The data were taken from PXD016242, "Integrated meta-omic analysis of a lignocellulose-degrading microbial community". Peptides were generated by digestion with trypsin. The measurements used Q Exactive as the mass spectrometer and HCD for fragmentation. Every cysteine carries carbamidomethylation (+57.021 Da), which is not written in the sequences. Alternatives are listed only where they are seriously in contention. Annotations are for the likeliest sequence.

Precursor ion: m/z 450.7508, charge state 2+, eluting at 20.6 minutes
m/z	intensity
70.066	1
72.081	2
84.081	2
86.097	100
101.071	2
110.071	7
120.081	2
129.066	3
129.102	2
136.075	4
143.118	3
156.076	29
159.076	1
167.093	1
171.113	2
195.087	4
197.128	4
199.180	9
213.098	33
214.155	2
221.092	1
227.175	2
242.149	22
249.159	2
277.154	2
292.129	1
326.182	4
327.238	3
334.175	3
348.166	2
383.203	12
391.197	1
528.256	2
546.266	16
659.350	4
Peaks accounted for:
| m/z | ion |
|---|---|
| 156.076 | y1 +H |
| 213.098 | y2 +G |
| 326.182 | y3 +I |
| 383.203 | y4 +G |
| 546.266 | y5 +Y |
| 659.350 | y6 +I |
| 129.066 | b2 +AG |
| 242.149 | b3 +L |
| 195.087 | y2-H2O |
| 101.071 | a2 |
| 214.155 | a3 |
| 143.118 | int. GL-CO |
| 171.113 | int. GL |
| 199.180 | int. LI-CO |
| 221.092 | int. YG |
| 227.175 | int. LI |
| 249.159 | int. IY-CO |
| 277.154 | int. IY |
| 334.175 | int. IYG |
| 391.197 | int. YGIG |
| 86.097 | imm(L/I) |
| 110.071 | imm(H) |
| 136.075 | imm(Y) |
Rank 1: AGLIYGIGH 99%
Molecular formula: C42H65N11O11; Share of listed intensity explained: 92%; Protein match: Citrate synthase (Cthe_3027, A3DJU4); Protein positions: 325-333; Peptide ends: one end was not made by the enzyme; Order taken from the database: A1-G2